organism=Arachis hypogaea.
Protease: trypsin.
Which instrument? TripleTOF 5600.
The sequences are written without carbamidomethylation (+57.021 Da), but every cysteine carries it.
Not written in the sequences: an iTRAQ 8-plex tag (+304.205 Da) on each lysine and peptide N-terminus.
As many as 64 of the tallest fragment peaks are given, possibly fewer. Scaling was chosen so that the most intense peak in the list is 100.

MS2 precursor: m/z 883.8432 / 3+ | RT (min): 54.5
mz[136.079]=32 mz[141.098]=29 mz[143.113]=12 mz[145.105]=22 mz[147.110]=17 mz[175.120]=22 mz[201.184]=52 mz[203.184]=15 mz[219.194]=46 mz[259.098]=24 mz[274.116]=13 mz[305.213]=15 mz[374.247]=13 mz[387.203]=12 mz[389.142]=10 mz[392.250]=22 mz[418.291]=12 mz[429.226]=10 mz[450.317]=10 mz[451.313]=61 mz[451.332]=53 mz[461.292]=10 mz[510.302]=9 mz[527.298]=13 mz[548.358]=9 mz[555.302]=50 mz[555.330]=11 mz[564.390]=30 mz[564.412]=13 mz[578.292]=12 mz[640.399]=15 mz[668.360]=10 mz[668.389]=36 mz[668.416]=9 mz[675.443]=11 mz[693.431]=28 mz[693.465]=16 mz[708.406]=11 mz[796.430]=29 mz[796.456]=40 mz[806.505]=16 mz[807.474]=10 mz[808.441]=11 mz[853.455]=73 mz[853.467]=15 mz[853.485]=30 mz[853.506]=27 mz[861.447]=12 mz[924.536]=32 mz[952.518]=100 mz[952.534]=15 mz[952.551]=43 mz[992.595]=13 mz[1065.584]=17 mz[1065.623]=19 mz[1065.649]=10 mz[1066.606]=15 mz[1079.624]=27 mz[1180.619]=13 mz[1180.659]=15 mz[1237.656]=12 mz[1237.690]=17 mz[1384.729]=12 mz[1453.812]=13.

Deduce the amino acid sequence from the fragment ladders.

The precursor appears at m/z 883.8432 with charge 3+; its neutral mass is 2648.508 Da.

y series (read from the C-terminus; start 19.018, water plus a proton):
y1 451.313: +432.295 = K(+304.21)
y2 564.412: +113.099 = L/I
y 992.595: +428.183 = an unassigned stretch
y 1079.624: +87.029 = S
Step from the final y ion to the whole peptide (MH+): 1569.89 = an unassigned stretch

b ladder from the N-terminus, baseline proton = 1.007:
b1 392.250: +391.243 = S with the terminal +304.21
b2 555.302: +163.052 = Y
b3 668.389: +113.087 = L/I
b4 796.456: +128.067 = Q
b5 853.467: +57.011 = G
b6 952.534: +99.067 = V
b7 1065.623: +113.089 = L/I
b8 1180.659: +115.036 = D
b9 1237.690: +57.031 = G

b 1237.690 plus y 1079.624 differs from the neutral mass plus two protons by 333.21 = an unassigned stretch

Together the steps give SYLQGVLDG(333.21 Da)S(428.183 Da)LK, with each open stretch written as its mass. Leu and Ile weigh the same, so both are written L.

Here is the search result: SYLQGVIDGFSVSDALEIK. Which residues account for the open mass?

- FSV: calculated 333.169, observed 333.21
- DALE: calculated 428.191, observed 428.183
Whole peptide: calculated 2648.452 Da, measured 2648.508.

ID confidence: 99%
Fragment matches:
451.313	y1 +K
564.412	y2 +I
693.431	y3 +E
992.595	y6 +DAL
1079.624	y7 +S
392.250	b1 +S
555.302	b2 +Y
668.389	b3 +L
796.456	b4 +Q
853.467	b5 +G
952.534	b6 +V
1065.623	b7 +I
1180.659	b8 +D
1237.690	b9 +G
1384.729	b10 +F
675.443	y3-H2O
640.399	a3
305.213	cleaved tag